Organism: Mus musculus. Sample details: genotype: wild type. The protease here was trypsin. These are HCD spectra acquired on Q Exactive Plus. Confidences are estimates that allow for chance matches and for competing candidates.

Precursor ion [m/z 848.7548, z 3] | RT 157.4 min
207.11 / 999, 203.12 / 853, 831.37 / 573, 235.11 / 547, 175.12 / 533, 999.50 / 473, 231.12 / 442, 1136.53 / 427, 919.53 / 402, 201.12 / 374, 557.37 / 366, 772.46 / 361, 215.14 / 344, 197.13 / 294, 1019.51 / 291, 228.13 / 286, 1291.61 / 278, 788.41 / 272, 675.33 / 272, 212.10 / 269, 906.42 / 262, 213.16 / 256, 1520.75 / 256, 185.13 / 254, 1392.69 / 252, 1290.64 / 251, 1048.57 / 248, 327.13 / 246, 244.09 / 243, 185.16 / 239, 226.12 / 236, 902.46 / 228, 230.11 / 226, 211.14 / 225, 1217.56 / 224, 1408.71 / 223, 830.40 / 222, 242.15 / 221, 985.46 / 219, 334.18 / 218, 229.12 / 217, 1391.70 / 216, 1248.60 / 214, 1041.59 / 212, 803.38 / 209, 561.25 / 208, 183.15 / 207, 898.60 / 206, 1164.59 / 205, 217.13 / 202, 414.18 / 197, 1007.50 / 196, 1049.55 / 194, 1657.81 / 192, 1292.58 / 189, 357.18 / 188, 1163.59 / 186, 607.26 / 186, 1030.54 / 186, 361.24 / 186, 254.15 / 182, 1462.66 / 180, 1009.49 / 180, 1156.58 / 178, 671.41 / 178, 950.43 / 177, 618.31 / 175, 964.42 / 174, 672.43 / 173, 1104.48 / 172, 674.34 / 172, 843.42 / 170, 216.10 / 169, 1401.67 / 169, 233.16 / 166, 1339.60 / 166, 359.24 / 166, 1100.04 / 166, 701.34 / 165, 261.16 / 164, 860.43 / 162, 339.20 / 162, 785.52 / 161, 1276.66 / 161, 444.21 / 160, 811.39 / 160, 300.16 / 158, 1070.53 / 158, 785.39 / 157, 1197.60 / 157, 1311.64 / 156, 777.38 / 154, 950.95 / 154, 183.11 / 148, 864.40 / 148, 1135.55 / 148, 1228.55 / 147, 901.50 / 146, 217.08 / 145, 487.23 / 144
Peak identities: y3 (361.24), y5 (557.37), y6 (671.41), y7 (772.46), y8 (919.53), y10 (1197.60), y11 (1311.64), y12 (1408.71), b2 (235.11), b3 (334.18), b7 (860.43), b8 (1007.50), b9 (1136.53), b12 (1462.66), y8-H2O (901.50), y12-NH3 (1391.70), y13-NH3 (1520.75), b16-H2O++ (985.46), a2 (207.11), PND internal (327.13), EFH internal (414.18), EFHF internal (561.25), y12-NH3 isotope (1392.69)
Call: SFVLEFHFEPNDYFTNPVLTK 99%
Formula: C122H170N26O34; Theoretical neutral mass: 2543.2373 Da; Precursor mass error: +2.1 ppm; Cleavages seen: 13 of 20; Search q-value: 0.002; Source protein: Nucleosome assembly protein 1-like 4 (Nap1l4, Q78ZA7); Species: Mus musculus; Peptide ends: one end was not made by the enzyme; Stretches of unproven order: S1-F2, L4-H7, P17-V18, L19-K21